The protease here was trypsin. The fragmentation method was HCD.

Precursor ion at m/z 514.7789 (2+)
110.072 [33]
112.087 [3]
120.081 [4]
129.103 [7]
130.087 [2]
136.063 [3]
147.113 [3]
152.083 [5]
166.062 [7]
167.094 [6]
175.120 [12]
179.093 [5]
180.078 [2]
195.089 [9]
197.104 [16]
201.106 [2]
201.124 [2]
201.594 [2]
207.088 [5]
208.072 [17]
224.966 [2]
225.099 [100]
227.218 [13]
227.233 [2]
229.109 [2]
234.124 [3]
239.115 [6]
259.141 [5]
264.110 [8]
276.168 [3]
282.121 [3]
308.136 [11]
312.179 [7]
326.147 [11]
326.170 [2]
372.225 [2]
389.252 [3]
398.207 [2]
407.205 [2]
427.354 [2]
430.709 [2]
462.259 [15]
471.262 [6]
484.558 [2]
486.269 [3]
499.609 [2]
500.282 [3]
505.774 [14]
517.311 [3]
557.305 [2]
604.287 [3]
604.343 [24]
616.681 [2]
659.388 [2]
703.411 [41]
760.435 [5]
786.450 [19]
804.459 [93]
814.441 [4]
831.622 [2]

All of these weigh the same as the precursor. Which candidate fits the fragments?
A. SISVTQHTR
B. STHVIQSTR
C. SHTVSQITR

C, namely SHTVSQITR.

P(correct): 99%
Explained peaks:
y1: 175.12
y2: 276.17
y3: 389.25
y4: 517.31
y5: 604.34
y6: 703.41
y7: 804.46
y8++: 471.26
b2: 225.10
b3: 326.15
y2-NH3: 259.14
y3-NH3: 372.23
y4-NH3: 500.28
y7-H2O: 786.45
y8-H2O++: 462.26
b2-H2O: 207.09
b3-H2O: 308.14
b4-H2O: 407.21
a2: 197.10
parent-H2O++: 505.77
TV internal: 201.12
HT internal: 239.12
imm H: 110.07
imm R-NH3: 112.09